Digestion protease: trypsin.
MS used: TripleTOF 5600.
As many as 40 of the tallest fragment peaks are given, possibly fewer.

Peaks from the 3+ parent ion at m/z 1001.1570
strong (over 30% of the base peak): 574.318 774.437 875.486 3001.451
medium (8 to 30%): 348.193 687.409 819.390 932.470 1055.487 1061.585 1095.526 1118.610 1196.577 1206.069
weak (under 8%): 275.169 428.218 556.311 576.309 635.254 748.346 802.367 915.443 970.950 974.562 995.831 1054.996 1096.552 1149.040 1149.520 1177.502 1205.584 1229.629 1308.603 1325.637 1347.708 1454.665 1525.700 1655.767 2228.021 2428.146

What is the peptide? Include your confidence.
  AIYIDNEIYTEEAETQGSVTSLPTTQK: secure

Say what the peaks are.
275.169 → y2
348.193 → b3
428.218 → int PTTQ
556.311 → y5-H2O
574.318 → y5
576.309 → b5
687.409 → y6
774.437 → y7
802.367 → b7-NH3
819.390 → b7
875.486 → y8
915.443 → b8-NH3
932.470 → b8
974.562 → y9
1061.585 → y10
1095.526 → b9
1118.610 → y11
1196.577 → b10
1229.629 → y12-NH3
1308.603 → b11-NH3
1325.637 → b11
1347.708 → y13
1454.665 → b12
1525.700 → b13
2228.021 → b20
2428.146 → b22
3001.451 → parent